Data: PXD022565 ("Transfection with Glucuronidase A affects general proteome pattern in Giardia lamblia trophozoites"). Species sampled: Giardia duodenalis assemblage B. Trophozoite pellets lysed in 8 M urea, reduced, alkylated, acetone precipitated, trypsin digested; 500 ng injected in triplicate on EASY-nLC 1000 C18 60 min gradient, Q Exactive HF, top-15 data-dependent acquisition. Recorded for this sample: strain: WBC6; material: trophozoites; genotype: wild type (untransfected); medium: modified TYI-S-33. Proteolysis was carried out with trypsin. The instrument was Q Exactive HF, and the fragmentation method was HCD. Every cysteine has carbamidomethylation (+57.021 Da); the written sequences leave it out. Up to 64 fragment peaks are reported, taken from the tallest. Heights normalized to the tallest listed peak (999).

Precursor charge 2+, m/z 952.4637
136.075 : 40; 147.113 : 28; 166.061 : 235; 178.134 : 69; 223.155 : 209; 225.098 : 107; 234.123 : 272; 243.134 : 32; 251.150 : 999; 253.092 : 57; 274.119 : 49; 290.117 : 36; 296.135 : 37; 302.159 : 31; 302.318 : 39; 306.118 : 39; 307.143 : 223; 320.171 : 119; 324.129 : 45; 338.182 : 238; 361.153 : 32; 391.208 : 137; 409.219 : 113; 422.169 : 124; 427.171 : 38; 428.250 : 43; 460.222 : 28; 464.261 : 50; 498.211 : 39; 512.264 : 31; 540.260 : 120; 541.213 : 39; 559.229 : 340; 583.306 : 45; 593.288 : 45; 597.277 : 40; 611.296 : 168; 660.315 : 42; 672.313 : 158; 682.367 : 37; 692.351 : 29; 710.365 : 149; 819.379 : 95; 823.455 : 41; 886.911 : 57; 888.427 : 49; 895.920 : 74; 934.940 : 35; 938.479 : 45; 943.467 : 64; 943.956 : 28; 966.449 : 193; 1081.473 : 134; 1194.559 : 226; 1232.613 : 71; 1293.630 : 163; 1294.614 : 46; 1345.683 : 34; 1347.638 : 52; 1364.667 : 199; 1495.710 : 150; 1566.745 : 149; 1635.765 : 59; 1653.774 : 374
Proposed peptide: LHSAMAVLDFFLHDCK 99%
Modifications: only the fixed ones; Formula: C86H130N22O23S2; Calculated monoisotopic mass: 1902.9121 Da; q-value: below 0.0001; Neutral mass: 1902.913 Da; Order not fixed by the main ion series: none
Peak labels: 147.113 = y1 | 223.155 = a2 | 225.098 = internal-HS | 251.150 = b2 | 253.092 = internal-HD | 290.117 = y2-NH3 | 296.135 = internal-HSA | 307.143 = y2 | 320.171 = b3-H2O | 338.182 = b3 | 361.153 = internal-SAMA | 391.208 = b4-H2O | 409.219 = b4 | 422.169 = y3 | 512.264 = a5 | 540.260 = b5 | 541.213 = y4-H2O | 559.229 = y4 | 583.306 = a6 | 593.288 = b6-H2O | 611.296 = b6 | 672.313 = y5 | 682.367 = a7 | 692.351 = b7-H2O | 710.365 = b7 | 819.379 = y6 | 823.455 = b8 | 886.911 = y15-H2O++ | 895.920 = y15++ | 938.479 = b9 | 943.956 = prec-NH3++ | 966.449 = y7 | 1081.473 = y8 | 1194.559 = y9 | 1232.613 = b11 | 1293.630 = y10 | 1347.638 = y11-NH3 | 1364.667 = y11 | 1495.710 = y12 | 1566.745 = y13 | 1635.765 = y14-H2O | 1653.774 = y14